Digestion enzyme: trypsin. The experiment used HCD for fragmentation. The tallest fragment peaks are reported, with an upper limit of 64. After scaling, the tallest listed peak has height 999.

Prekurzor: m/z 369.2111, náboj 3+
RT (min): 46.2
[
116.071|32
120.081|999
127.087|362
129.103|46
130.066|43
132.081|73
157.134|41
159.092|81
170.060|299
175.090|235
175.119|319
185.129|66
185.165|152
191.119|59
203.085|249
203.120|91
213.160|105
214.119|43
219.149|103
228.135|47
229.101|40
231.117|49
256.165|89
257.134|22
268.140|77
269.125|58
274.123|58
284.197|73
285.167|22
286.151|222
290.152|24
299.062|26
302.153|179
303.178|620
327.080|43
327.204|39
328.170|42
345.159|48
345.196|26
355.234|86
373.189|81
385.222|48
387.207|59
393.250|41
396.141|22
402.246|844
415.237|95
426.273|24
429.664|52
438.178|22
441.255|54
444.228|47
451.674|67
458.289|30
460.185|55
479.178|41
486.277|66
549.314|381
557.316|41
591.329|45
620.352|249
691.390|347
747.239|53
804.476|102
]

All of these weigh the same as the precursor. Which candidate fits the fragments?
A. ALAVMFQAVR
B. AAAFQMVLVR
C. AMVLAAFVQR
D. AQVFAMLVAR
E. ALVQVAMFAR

C
How many b and y ions does each candidate match? 6 for A, 2 for B, 12 for C, 1 for D and 3 for E.

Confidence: almost certain, 99%
Fragment assignments:
120.081 imm(F)
157.134 internal-LA-CO
175.090 a_2
175.119 y_1
185.129 internal-LA
185.165 internal-VL-CO
203.085 b_2
203.120 internal-MV-CO
213.160 internal-VL
228.135 internal-VQ
231.117 internal-MV
256.165 internal-LAA
284.197 internal-VLA
285.167 y_2-H2O
286.151 y_2-NH3
290.152 internal-AAF
302.153 b_3
303.178 y_2
355.234 internal-VLAA
385.222 y_3-NH3
402.246 y_3
415.237 b_4
486.277 b_5
549.314 y_4
557.316 b_6
620.352 y_5
691.390 y_6
804.476 y_7